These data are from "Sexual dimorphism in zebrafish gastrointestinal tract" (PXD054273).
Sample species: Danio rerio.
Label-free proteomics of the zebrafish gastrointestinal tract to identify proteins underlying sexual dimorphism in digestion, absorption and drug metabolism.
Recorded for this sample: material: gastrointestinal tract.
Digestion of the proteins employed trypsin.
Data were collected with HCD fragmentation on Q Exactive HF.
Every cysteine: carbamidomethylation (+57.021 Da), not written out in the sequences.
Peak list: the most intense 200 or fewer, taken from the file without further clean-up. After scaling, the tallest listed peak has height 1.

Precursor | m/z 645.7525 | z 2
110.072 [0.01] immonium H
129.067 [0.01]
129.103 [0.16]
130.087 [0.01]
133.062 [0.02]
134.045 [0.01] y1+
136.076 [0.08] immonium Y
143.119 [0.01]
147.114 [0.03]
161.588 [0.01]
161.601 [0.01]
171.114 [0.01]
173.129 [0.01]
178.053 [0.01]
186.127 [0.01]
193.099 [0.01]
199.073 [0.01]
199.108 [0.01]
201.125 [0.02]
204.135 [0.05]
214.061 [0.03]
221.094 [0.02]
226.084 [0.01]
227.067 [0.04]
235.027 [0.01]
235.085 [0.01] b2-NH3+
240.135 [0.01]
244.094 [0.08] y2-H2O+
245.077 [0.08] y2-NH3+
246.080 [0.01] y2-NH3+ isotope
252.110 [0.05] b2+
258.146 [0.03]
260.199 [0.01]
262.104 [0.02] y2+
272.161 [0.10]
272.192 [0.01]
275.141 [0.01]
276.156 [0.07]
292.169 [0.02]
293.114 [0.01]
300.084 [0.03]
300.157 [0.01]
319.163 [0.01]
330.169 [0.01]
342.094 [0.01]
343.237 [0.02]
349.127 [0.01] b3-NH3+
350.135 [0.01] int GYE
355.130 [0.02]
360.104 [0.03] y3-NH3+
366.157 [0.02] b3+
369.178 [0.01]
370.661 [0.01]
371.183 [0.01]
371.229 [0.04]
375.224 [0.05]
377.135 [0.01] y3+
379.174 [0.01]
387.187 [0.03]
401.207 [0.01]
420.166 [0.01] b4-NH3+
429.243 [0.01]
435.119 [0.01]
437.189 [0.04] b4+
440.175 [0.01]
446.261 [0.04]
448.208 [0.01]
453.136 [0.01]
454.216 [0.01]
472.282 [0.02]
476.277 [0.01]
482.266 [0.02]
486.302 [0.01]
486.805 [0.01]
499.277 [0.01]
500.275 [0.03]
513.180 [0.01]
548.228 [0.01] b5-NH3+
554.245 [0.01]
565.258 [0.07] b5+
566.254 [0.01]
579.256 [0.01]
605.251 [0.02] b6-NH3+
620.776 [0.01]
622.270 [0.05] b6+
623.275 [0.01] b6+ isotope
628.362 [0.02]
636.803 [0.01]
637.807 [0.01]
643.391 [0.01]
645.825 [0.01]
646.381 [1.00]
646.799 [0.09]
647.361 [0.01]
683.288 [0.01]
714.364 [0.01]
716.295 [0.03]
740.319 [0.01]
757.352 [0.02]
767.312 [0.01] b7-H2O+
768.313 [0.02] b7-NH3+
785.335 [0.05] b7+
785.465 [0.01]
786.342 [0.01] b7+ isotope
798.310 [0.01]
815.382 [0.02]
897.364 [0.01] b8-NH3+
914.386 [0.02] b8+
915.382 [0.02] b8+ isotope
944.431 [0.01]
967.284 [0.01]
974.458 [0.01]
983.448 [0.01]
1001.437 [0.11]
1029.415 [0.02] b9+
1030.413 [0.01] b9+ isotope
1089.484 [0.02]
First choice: NHNAQGYEDQD - 0.99
PTMs: none
Formula: C51H71N17O23
Theoretical neutral mass: 1289.4909 Da
Bond coverage: 9 of 10
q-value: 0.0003
Protein match: Sucrase-isomaltase, intestinal (si, A0AC58HWA7)
Order not fixed by the main ion series: N1-H2